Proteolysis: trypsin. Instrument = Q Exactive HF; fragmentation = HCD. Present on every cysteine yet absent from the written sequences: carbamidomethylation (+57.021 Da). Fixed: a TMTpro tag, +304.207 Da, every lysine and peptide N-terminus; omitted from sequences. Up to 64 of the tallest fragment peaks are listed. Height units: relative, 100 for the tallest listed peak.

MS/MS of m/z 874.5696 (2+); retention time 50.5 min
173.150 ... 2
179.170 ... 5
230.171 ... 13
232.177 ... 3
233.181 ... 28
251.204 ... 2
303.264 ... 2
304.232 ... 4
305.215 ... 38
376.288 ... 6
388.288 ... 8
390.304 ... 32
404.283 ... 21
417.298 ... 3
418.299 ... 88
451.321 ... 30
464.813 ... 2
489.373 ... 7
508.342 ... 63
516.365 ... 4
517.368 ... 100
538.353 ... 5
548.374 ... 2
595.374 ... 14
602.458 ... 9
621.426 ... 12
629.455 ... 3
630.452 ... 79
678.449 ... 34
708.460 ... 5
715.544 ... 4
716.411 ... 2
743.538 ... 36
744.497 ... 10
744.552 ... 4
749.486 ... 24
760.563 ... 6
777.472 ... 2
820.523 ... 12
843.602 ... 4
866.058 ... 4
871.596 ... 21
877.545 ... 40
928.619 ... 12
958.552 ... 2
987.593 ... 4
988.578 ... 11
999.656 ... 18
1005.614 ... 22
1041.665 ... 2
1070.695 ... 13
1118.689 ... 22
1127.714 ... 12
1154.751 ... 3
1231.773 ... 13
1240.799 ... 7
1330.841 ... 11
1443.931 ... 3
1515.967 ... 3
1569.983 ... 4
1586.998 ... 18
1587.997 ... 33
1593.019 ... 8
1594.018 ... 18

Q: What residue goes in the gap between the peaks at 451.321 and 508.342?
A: The gap comes to 57.021. The residue that fits is glycine (G), residue mass 57.021.

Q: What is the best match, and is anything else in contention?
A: {"IVILQGAAGIGK": "confident"}

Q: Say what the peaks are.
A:
| m/z | ion |
|---|---|
| 305.22 | intact tag |
| 390.30 | a1 |
| 418.30 | b1 |
| 451.32 | y1 |
| 489.37 | a2 |
| 508.34 | y2 |
| 517.37 | b2 |
| 602.46 | a3 |
| 621.43 | y3 |
| 630.45 | b3 |
| 678.45 | y4 |
| 715.54 | a4 |
| 743.54 | b4 |
| 749.49 | y5 |
| 820.52 | y6 |
| 843.60 | a5 |
| 866.06 | parent-NH3 2+ |
| 871.60 | b5 |
| 877.55 | y7 |
| 928.62 | b6 |
| 988.58 | y8-NH3 |
| 999.66 | b7 |
| 1070.70 | b8 |
| 1118.69 | y9 |
| 1127.71 | b9 |
| 1231.77 | y10 |
| 1240.80 | b10 |
| 1330.84 | y11 |

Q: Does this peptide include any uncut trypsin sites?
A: Missed sites: 0.

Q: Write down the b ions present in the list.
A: b1, b2, b3, b4, b5, b6, b7, b8, b9 and b10.

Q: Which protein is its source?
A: NACHT, LRR and PYD domains-containing protein 1 (NLRP1, Q9C000), residues 329 to 340.

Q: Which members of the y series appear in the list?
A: y1, y2, y3, y4, y5, y6, y7, y9, y10 and y11.